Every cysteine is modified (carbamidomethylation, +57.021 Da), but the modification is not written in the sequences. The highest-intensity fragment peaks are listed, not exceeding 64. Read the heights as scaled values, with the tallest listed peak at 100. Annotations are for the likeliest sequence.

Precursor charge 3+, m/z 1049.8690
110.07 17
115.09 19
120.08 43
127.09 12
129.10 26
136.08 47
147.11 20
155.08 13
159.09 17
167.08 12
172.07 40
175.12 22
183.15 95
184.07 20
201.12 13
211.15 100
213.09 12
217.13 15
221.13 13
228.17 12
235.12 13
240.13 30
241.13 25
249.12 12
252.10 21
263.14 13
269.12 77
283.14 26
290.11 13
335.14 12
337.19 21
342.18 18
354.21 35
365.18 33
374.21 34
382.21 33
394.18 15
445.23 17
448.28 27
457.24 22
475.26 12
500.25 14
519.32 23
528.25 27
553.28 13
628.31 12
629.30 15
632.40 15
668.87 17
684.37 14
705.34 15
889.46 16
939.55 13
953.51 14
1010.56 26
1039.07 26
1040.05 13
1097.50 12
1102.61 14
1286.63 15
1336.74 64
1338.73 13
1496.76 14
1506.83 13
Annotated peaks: 147.11 is y1 +K; 448.28 is y4 +STI; 519.32 is y5 +A; 632.40 is y6 +L; 1336.74 is y12; 668.87 is y12(2+); 1010.56 is y19(2+); 1039.07 is y20(2+) +G; 172.07 is b2 +GN; 269.12 is b3 +P; 382.21 is b4 +L; 129.10 is y1-H2O; 953.51 is y18-NH3(2+); 252.10 is b3-NH3; 365.18 is b4-NH3; 528.25 is b5-NH3; 628.31 is b6-H2O; 629.30 is b6-NH3; 241.13 is a3; 354.21 is a4; 127.09 is internal GP-CO; 155.08 is internal GP; 183.15 is internal PL-CO; 211.15 is internal PL; 221.13 is internal TF-CO; 235.12 is internal PH; 249.12 is internal TF; 342.18 is internal PPF; 374.21 is internal PLY; 475.26 is internal PLYT; 705.34 is internal PHYGHL; 110.07 is H immonium; 120.08 is F immonium; 136.08 is Y immonium
Best match: GNPLYTFYDGPPFATGLPHYGHLLASTIK
Estimated probability: 90%
Modified residues: none
Monoisotopic mass: 3146.5866 Da
Precursor mass error: -0.4 ppm
Species: Neurospora crassa
Residues the ladder does not order: G1-N2, Y5-D9, P11-L17, P18-L23, S26-I28

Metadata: The sample was sourced from Neurospora crassa. Conditions of this sample: strain: FGSC 2489; genotype: wild type; medium: Vogel's salts, pre-grown on 2% sucrose; treatment: D-galacturonic acid + L-rhamnose; dose: 1 mM each; time: 2 minute. Protein digestion was performed with trypsin. Source instrument: Q Exactive.